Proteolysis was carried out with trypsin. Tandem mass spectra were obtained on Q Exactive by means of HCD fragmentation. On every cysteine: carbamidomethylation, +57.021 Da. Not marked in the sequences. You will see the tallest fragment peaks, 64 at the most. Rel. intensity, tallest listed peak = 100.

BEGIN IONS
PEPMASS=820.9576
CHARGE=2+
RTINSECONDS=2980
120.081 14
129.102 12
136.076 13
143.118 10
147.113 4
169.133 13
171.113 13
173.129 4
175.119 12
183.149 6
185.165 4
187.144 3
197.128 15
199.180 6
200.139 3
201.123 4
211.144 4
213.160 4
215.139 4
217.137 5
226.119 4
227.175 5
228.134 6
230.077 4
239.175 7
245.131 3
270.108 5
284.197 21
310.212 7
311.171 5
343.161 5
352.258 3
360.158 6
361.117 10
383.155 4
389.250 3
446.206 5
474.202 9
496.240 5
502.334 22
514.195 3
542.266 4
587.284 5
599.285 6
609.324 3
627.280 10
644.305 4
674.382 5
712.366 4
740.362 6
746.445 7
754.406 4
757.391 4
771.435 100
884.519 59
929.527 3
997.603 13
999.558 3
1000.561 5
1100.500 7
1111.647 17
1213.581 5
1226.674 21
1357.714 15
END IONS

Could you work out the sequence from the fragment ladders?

Precursor record: m/z 820.9576 | charge 2+ | neutral mass 1639.901 Da.

Take water plus a proton (19.018) as the start and read the y series from the C-terminus:
y1 175.119: +156.101 = R
y3 389.250: +214.131 = perhaps L/I + T (order unknown)
y4 502.334: +113.084 = L/I
y6 674.382: +172.048 = perhaps D + G (order unknown)
y7 771.435: +97.053 = P
y8 884.519: +113.084 = L/I
y9 997.603: +113.084 = L/I
y10 1111.647: +114.044 = N
y11 1226.674: +115.027 = D
y12 1357.714: +131.040 = M
Subtract the last y ion from the whole peptide (MH+): 283.19 = an unresolved gap

Stepping through the b ions from the N-terminus, beginning from a proton (1.007):
b2 171.113: +170.106 = perhaps A + V, or G + L/I (order unknown)
b3 284.197: +113.084 = L/I
b? 644.305: +360.108 = an unresolved gap
b? 757.391: +113.086 = L/I

Result: {170.106}LMDNLLP{172.048}L{214.131}R, incomplete where a mass is shown. Leu and Ile weigh the same, so both are written L.

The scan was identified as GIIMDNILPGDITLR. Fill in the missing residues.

GI weighs 170.106, for the gap of 170.106.
GD weighs 172.048, for the gap of 172.048.
TL weighs 214.132, for the gap of 214.131.
Calculated mass 1639.897 Da; observed 1639.901 Da.

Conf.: 0.99
Fragment ions: 143.118 (a2), 171.113 (b2), 175.119 (y1), 183.149 (internal LP-28), 187.144 (internal IT-28), 197.128 (internal IT-18), 199.180 (internal II-28), 200.139 (internal NI-28), 211.144 (internal LP), 215.139 (internal IT), 217.137 (internal IM-28), 227.175 (internal II), 228.134 (internal NI), 230.077 (internal DN), 245.131 (internal IM), 270.108 (internal PGD), 284.197 (b3), 343.161 (internal DNI), 360.158 (internal IMD), 361.117 (internal MDN), 389.250 (y3), 474.202 (internal IMDN), 502.334 (y4), 627.280 (b6-17), 644.305 (b6), 674.382 (y6), 740.362 (b7-17), 754.406 (y7-17), 757.391 (b7), 771.435 (y7), 884.519 (y8), 997.603 (y9), 1111.647 (y10), 1226.674 (y11), 1357.714 (y12)